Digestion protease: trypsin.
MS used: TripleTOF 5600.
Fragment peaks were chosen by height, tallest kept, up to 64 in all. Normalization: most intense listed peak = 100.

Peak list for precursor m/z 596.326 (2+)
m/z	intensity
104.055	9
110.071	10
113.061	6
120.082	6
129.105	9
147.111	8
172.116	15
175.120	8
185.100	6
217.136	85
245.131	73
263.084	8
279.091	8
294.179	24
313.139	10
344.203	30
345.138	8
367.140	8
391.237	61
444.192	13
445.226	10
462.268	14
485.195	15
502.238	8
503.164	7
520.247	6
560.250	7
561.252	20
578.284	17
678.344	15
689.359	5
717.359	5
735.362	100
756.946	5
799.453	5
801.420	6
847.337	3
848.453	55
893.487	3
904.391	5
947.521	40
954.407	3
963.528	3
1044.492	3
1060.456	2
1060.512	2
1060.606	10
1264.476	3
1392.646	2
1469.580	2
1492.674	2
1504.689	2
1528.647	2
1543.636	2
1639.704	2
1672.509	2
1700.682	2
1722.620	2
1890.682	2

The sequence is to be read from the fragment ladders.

For the precursor at m/z 596.326 in charge state 2+, the neutral mass is 1190.637 Da.

y fragments, read from the C-terminus, starting with one water and one proton (19.018):
y1 147.111: +128.093 = K
y2 294.179: +147.068 = F
y3 391.237: +97.058 = P
y4 462.268: +71.031 = A
y6 678.344: +216.076 = a gap that could be D + T, or E + S
y7 735.362: +57.018 = G
y8 848.453: +113.091 = L/I
y9 947.521: +99.068 = V
y10 1060.606: +113.085 = L/I
Last y -> MH+ (whole peptide): 131.04 = M

b series, read from the N-terminus, beginning at a proton (1.007):
b2 245.131: +244.124 = a gap that could be F + P, or L/I + M
b3 344.203: +99.072 = V
b 801.420: +457.217 = a stretch of undetermined residues
(MH+ - H2O) less the final b ion: 372.21 = a stretch of undetermined residues

These steps get as far as MLVLG(216.076 Da)APFK, leaving the gaps open. L = Leu or Ile.

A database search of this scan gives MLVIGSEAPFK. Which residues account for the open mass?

SE accounts for the 216.076 gap (calc. 216.075).
Peptide mass: 1190.637 Da (calculated).

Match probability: 0.99
Marked peaks:
mz,ion
104.055,M immonium
120.082,F immonium
147.111,y1
217.136,a2
245.131,b2
294.179,y2
344.203,b3
345.138,int. GSEA
391.237,y3
462.268,y4
678.344,y6
717.359,y7-H2O
735.362,y7
801.420,b8
848.453,y8
947.521,y9
1060.606,y10